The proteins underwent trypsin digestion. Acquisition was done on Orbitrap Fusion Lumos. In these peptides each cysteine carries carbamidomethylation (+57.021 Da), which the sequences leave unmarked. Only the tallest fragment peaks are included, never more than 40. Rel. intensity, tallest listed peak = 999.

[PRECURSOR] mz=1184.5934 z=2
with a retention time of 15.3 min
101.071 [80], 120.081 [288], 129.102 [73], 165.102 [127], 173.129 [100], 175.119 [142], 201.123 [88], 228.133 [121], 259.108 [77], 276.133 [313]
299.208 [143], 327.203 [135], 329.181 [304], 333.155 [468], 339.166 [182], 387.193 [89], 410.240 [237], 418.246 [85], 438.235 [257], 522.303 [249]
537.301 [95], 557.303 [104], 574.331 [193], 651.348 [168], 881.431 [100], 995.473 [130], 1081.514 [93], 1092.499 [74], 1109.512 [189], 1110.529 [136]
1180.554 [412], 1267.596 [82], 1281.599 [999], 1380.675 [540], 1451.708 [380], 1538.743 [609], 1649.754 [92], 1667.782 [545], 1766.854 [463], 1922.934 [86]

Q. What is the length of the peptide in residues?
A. Number of residues: 22.

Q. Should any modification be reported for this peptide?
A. Modifications to report: none.

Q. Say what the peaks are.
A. 175.119 is y1, 522.303 is y4, 651.348 is y5, 881.431 is y7, 995.473 is y8, 1109.512 is y9, 1180.554 is y10, 1281.599 is y11, 1380.675 is y12, 1451.708 is y13, 1538.743 is y14, 1667.782 is y15, 1766.854 is y16, 1922.934 is y18, 276.133 is b2, 333.155 is b3, 418.246 is y3-NH3, 1092.499 is y9-NH3, 1649.754 is y15-H2O, 259.108 is b2-NH3, 173.129 is int. VT-CO, 201.123 is int. VT, 228.133 is int. GLG, 327.203 is int. GLGV, 101.071 is immonium Q, 120.081 is immonium F

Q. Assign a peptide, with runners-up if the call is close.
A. FQGLGVVESAVTANNTEESLFR [99%]

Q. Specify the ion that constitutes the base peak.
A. m/z 1281.599 is labelled y11, which refers to the last 11 residues (TANNTEESLFR), charge 1+.

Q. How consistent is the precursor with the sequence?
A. The theoretical value, m/z 1184.5926, yields a relative error of +0.7 ppm.